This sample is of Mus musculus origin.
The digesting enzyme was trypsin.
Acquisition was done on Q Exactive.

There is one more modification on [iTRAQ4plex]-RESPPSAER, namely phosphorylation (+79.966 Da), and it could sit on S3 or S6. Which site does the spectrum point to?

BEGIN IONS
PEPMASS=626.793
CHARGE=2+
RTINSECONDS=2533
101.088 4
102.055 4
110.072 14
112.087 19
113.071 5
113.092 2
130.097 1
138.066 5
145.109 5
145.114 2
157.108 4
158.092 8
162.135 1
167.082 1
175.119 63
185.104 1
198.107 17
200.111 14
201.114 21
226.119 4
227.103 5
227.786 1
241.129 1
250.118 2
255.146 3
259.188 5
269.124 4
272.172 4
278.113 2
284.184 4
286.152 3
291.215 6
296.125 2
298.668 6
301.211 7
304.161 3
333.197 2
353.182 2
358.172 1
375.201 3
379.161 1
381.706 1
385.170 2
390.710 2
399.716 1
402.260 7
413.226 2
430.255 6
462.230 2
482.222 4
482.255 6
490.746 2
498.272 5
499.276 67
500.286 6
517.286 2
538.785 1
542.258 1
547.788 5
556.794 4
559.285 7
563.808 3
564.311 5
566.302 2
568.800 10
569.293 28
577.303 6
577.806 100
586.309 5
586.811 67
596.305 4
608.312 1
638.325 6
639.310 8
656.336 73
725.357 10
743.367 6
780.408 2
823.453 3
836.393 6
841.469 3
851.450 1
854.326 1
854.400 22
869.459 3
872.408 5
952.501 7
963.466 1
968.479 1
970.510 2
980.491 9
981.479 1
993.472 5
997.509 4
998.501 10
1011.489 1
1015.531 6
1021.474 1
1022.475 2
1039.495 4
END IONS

Ion evidence (y4 at 462.230, y5 at 559.285 and y6 at 656.336) fits S3, not S6. The residue carrying it is S3: [iTRAQ4plex]-RES[Phospho]PPSAER.

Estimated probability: 0.99
Peak annotations: immonium E at 102.055, immonium R-NH3 at 112.087, immonium R-NH3+i at 113.092, cleaved tag at 145.109, y1-H2O at 157.108, y1-NH3 at 158.092, y1 at 175.119, y2-H2O at 286.152, b4-H3PO4^2 at 298.668, b1 at 301.211, y2 at 304.161, internal PPSA at 353.182, y3-NH3 at 358.172, y3 at 375.201, internal PSAE at 385.170, b6-H3PO4^2 at 390.710, a2 at 402.260, b2-NH3 at 413.226, b2 at 430.255, y4 at 462.230, internal PPSAE at 482.222, b8-H3PO4^2 at 490.746, b3-H3PO4 at 499.276, y5-NH3 at 542.258, y5 at 559.285, precursor-H3PO4^2 at 577.806, y6-H2O at 638.325, y6-NH3 at 639.310, y6 at 656.336, y7-H3PO4 at 725.357, b6-H3PO4 at 780.408, b7-H3PO4 at 851.450, y8-H3PO4 at 854.400, b8-H3PO4 at 980.491